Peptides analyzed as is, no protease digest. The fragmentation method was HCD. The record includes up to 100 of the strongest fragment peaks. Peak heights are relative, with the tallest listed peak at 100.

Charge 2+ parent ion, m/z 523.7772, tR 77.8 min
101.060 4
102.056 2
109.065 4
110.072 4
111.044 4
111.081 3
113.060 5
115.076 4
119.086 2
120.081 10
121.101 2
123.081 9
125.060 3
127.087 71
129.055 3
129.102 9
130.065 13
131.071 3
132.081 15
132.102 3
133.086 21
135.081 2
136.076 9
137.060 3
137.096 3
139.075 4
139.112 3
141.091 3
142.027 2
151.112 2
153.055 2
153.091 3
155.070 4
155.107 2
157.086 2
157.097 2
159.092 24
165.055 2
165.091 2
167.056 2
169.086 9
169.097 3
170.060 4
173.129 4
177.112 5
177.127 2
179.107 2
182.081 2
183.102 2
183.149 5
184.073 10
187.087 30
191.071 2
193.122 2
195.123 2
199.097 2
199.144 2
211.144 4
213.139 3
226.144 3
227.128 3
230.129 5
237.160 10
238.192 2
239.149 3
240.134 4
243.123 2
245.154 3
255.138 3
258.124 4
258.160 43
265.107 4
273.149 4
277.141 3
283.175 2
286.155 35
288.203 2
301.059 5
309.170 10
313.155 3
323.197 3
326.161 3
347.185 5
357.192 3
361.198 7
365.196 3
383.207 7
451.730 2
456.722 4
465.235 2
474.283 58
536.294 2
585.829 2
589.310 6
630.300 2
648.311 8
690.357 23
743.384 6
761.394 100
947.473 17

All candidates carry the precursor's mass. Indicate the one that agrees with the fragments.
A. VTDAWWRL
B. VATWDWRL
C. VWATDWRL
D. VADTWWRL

Option C.

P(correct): 99%
Assigned peaks:
y6: 761.394
y3: 474.283
a2: 258.160
b2: 286.155
W immonium: 159.092
y5: 690.357
y7: 947.473
y6-H2O: 743.384
y4: 589.310
internal-WA-CO: 230.129
internal-WA: 258.124
b3: 357.192
y1: 132.102
y2: 288.203
y7-H2O^2+: 465.235